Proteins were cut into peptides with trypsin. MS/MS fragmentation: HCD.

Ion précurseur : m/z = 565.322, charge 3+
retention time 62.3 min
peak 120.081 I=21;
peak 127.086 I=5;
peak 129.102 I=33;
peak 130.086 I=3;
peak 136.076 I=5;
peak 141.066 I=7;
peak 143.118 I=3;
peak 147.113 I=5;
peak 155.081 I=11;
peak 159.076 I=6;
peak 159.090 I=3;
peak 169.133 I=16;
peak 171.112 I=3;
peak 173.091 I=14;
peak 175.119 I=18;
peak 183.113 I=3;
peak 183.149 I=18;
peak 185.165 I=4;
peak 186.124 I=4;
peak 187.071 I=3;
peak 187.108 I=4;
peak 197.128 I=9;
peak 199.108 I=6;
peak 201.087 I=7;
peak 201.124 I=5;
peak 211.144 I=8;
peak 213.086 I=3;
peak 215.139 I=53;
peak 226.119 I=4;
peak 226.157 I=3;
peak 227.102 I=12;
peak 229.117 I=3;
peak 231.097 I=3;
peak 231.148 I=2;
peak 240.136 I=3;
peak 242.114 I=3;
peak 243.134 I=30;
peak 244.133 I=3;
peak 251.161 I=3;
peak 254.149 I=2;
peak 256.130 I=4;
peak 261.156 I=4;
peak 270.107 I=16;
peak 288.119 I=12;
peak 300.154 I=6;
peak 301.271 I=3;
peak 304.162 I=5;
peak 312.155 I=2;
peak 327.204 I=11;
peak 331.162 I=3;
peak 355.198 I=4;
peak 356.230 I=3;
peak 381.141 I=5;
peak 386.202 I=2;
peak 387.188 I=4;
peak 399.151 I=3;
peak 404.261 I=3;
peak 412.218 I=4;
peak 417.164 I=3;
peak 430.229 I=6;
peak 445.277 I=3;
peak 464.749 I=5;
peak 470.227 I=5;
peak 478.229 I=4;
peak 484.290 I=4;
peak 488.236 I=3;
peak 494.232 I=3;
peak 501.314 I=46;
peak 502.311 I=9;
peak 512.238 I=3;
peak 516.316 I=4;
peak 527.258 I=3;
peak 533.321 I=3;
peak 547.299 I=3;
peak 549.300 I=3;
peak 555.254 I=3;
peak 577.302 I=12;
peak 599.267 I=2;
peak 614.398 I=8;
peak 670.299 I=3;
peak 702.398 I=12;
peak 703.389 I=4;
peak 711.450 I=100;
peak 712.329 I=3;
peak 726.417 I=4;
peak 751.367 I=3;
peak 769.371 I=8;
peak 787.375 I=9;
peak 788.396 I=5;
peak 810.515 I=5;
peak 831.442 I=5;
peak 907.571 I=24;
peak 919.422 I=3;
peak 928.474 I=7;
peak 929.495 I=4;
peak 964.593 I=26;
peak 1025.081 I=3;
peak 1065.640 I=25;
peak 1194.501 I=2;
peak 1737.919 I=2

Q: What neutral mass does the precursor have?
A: 1692.944 Da, i.e. (m/z − 1.00728) × 3.

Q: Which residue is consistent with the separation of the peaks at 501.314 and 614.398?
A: The gap comes to 113.084. The residue that fits is leucine or isoleucine (L/I), residue mass 113.084.

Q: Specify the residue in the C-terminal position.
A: R, arginine.

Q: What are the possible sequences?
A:
#1 LEGTEVTGPVPLPTKR (confidence 0.99)

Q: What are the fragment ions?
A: y1 (175.119), y3 (404.261), y4 (501.314), y4++ (251.161), y5 (614.398), y6 (711.450), y6++ (356.230), y7 (810.515), y8 (907.571), y9 (964.593), y10 (1065.640), y10++ (533.321), y14++ (726.417), b2 (243.134), b3 (300.154), y4-NH3 (484.290), b5-H2O (512.238), b8-H2O (769.371), a2 (215.139), GP-CO internal (127.086), GT-H2O internal (141.066), GP internal (155.081), GT internal (159.076), PV-CO internal (169.133), PT-CO internal (171.112), VT-H2O internal (183.113), PL-CO internal (183.149), EG internal (187.071), PV internal (197.128), PT internal (199.108), VT internal (201.124), PL internal (211.144), TE-H2O internal (213.086), EV internal (229.117), TE internal (231.097), GPV internal (254.149), TGP internal (256.130), EGT-H2O internal (270.107), EGT internal (288.119), PTK internal (327.204), VTGP internal (355.198), GTEV internal (387.188), EGTE internal (417.164)

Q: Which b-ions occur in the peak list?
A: b2 and b3.

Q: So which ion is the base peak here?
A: The peak at m/z 711.450 is assigned to y6, which represents the last 6 residues (PLPTKR), charge 1+.

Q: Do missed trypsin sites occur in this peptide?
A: It contains 1, located after K15.